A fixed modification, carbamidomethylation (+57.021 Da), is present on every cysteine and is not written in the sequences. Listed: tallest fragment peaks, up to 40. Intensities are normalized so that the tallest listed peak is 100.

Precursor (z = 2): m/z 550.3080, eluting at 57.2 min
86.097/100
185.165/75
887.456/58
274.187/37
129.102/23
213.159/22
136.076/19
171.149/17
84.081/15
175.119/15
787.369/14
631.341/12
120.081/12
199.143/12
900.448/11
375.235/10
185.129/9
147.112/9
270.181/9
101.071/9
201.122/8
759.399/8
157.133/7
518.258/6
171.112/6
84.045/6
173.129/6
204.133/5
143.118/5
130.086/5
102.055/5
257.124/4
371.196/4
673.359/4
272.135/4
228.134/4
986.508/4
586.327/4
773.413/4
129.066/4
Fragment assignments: 175.119 = y1, 274.187 = y2, 518.258 = y4, 631.341 = y5, 759.399 = y6, 887.456 = y8, 213.159 = b2, 270.181 = b3, 371.196 = y6-H2O++, 185.165 = a2, 129.066 = int(GA), 228.134 = int(VGA), 257.124 = int(GAQ), 84.045 = imm. E-H2O, 86.097 = imm. L/I, 101.071 = imm. Q, 102.055 = imm. E
Call: LVGAQIEDVR
Conf.: 99%
Runners-up: n/a
Chemical formula: C47H82N14O16
Calculated mass: 1098.6033 Da
Precursor error: -1.7 ppm
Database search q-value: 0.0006
Measured neutral mass: 1098.601 Da

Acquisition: Protein digestion was performed with trypsin. Which instrument and fragmentation? Q Exactive Plus and HCD.